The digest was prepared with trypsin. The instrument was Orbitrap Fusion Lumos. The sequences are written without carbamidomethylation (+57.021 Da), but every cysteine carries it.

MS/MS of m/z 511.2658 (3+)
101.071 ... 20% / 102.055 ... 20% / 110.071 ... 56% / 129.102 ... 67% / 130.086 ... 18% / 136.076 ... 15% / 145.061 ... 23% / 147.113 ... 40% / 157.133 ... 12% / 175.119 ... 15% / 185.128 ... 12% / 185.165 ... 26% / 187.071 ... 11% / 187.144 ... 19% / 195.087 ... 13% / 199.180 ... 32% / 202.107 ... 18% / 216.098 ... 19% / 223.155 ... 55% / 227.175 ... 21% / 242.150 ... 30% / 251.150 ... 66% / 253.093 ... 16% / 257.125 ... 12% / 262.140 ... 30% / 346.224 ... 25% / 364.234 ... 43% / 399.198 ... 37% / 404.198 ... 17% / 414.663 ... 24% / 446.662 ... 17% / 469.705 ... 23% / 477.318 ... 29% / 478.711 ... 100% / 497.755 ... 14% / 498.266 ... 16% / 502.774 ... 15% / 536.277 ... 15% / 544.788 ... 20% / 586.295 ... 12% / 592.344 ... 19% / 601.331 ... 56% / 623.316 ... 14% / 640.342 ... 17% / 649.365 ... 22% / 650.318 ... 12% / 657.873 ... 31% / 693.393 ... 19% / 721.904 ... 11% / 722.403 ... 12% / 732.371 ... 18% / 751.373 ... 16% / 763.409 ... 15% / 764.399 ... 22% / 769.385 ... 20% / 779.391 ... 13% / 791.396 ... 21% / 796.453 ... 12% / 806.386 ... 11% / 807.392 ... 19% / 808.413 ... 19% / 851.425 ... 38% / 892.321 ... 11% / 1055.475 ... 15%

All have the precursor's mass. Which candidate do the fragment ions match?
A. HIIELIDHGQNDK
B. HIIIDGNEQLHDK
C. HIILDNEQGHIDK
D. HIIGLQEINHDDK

B (HIIIDGNEQLHDK). The b and y ion matches total 4 for A, 12 for B, 7 for C and 4 for D.

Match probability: 99%
Annotated peaks:
129.102: y1-H2O
251.150: b2
110.071: immonium H
223.155: a2
364.234: b3
147.113: y1
399.198: y3
262.140: y2
477.318: b4
346.224: b3-H2O
649.365: b6
769.385: y6
102.055: immonium E
101.071: immonium Q
592.344: b5
130.086: y1-NH3
640.342: y5
751.373: y6-H2O
763.409: b7
1055.475: y9
623.316: y5-NH3